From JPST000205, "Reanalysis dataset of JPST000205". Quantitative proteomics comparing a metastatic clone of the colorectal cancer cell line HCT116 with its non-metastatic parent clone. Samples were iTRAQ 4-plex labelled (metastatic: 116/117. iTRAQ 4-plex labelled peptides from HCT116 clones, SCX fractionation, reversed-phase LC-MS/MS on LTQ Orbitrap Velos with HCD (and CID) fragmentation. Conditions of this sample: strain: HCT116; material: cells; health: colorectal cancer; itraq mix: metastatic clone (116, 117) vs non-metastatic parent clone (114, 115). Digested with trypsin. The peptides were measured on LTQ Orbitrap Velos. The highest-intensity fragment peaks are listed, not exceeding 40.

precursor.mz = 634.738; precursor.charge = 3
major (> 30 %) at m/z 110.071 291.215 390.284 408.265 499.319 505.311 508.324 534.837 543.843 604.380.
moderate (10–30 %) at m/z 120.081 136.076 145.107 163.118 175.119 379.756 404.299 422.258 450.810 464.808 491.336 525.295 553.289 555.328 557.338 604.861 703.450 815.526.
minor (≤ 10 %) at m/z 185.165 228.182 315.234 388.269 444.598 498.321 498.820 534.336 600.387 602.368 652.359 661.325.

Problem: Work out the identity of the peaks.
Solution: 145.107: intact tag, 291.215: y1, 315.234: b3++, 379.756: b4++, 390.284: y2, 408.265: b5++, 464.808: b6++, 499.319: b7-H2O++, 505.311: y3, 508.324: b7++, 534.837: b8-H2O++, 543.843: b8++, 600.387: b9++, 604.380: y4, 703.450: y5, 815.526: b5

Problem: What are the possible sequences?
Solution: [+144.1021]-K[+144.1021]LVEGLSALVVDVK[+144.1021]
Reliability: 0.99

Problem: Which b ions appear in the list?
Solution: b3, b4, b5, b6, b7, b8 and b9.

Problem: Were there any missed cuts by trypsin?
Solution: 1 in total, after K1.

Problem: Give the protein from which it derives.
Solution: Thymidine phosphorylase (TYMP, P19971), residues 222 to 235.